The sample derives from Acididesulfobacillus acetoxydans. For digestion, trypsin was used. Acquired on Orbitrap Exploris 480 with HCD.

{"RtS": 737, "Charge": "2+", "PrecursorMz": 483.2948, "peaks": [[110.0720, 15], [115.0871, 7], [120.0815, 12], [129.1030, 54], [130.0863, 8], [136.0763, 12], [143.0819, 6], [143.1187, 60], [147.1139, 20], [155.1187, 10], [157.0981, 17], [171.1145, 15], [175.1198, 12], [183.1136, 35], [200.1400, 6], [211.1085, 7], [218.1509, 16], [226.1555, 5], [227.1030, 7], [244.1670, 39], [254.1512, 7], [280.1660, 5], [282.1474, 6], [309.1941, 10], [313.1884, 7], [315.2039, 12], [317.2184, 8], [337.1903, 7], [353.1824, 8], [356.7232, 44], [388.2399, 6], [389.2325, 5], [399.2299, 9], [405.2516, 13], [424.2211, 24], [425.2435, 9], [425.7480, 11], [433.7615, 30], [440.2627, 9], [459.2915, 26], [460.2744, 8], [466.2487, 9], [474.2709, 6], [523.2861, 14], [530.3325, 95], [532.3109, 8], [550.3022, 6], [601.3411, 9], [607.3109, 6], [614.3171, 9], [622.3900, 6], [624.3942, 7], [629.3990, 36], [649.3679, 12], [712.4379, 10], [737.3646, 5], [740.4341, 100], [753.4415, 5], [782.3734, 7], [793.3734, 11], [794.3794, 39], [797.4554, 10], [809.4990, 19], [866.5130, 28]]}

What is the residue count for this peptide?
A total of 11 residues.

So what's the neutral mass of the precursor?
964.575 Da, i.e. (m/z − 1.00728) × 2.

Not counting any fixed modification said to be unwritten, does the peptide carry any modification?
Yes. Present: dehydration on T4.

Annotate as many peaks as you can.
147.1139 (y1 +K); 218.1509 (y2 +A); 317.2184 (y3 +V); 459.2915 (y5 +AA); 530.3325 (y6 +A); 629.3990 (y7 +V); 315.2039 (y7++); 712.4379 (y8 +T[Dehydrated]); 356.7232 (y8++); 809.4990 (y9 +P); 405.2516 (y9++); 866.5130 (y10 +G); 433.7615 (y10++); 157.0981 (b2 +VG); 254.1512 (b3 +P); 337.1903 (b4 +T[Dehydrated]); 649.3679 (b8); 130.0863 (y1-NH3); 200.1400 (y2-H2O); 425.2435 (y10-NH3++); 129.1030 (a2); 226.1555 (a3); 309.1941 (a4); 115.0871 (int. AA-CO); 143.0819 (int. AA); 143.1187 (int. VA-CO); 155.1187 (int. T[Dehydrated]V-CO); 171.1145 (int. VA); 183.1136 (int. T[Dehydrated]V); 280.1660 (int. PT[Dehydrated]V); 313.1884 (int. VAAA)

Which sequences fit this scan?
1) VGPT[Dehydrated]VAAAVAK: high

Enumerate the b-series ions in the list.
b2, b3, b4 and b8.

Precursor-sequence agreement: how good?
Compared with the calculated m/z (483.2926), the error amounts to +4.6 ppm.

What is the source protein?
Malate dehydrogenase (Oxaloacetate-decarboxylating) (DEACI_2825, A0A8S0XCG2), residues 371 to 381.